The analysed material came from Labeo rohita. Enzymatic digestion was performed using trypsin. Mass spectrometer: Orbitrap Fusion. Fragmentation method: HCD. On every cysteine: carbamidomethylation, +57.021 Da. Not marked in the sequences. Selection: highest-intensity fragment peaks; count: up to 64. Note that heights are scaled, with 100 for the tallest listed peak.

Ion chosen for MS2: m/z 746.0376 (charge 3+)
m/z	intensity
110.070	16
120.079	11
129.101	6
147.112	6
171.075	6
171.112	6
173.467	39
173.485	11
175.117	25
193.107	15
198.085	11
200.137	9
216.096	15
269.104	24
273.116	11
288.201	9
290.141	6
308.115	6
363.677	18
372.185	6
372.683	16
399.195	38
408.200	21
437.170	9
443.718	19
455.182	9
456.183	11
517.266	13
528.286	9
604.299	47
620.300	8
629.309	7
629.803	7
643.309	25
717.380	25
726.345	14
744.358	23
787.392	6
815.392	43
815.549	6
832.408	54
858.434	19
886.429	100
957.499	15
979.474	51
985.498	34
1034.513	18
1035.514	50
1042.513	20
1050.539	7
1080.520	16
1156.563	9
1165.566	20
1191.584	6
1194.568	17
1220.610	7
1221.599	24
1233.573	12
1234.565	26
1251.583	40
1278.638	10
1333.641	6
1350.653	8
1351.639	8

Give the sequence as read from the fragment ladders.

Neutral mass 2235.091 Da (precursor m/z 746.0376, 3+).

Reading from the C-terminal end, the y series starts at water plus a proton (19.018):
y1 175.117: +156.099 = R
y2 290.141: +115.024 = D
y4 517.266: +227.125 = a mass that would fit A + R, or L/I + N, or Q + V
y5 604.299: +87.033 = S
y6 717.380: +113.081 = L/I
y7 832.408: +115.028 = D
y8 979.474: +147.066 = F
y9 1080.520: +101.046 = T
y10 1194.568: +114.048 = N
y11 1251.583: +57.015 = G
y12 1350.653: +99.070 = V
What is left from the last y ion to MH+: 885.45 = a gap of unknown composition

In the b series, reading runs from the N-terminus and begins at a proton (1.007):
b 528.286: +527.279 = a gap of unknown composition
b 643.309: +115.023 = D
b 744.358: +101.049 = T
b 815.392: +71.034 = A
b 886.429: +71.037 = A
b 985.498: +99.069 = V
b 1042.513: +57.015 = G
b 1156.563: +114.050 = N

Combined: [527.279 Da]DTAAVGNTFDLS[227.125 Da]DR. These steps give only the mass of each gap. I and L are not distinguished.

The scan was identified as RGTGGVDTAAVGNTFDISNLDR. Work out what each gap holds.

527.279: RGTGGV, 527.282 by calculation
227.125: NL, 227.127 by calculation
The whole peptide comes to 2235.088 Da, against 2235.091 measured.

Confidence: firm
Fragment annotation: 120.079 imm F, 171.112 internal-AV, 175.117 y1, 198.085 internal-NT-H2O, 216.096 internal-NT, 273.116 y2-NH3, 290.141 y2, 363.677 b8-H2O++, 372.185 internal-VGNT, 372.683 b8++, 399.195 b9-H2O++, 408.200 b9++, 443.718 b10++, 517.266 y4, 528.286 b6, 604.299 y5, 620.300 b14-H2O++, 629.309 b14++, 643.309 b7, 717.380 y6, 726.345 b8-H2O, 744.358 b8, 787.392 a9, 815.392 b9, 832.408 y7, 858.434 a10, 886.429 b10, 957.499 a11, 979.474 y8, 985.498 b11, 1042.513 b12, 1080.520 y9, 1156.563 b13, 1194.568 y10, 1233.573 y11-H2O, 1234.565 y11-NH3, 1251.583 y11, 1350.653 y12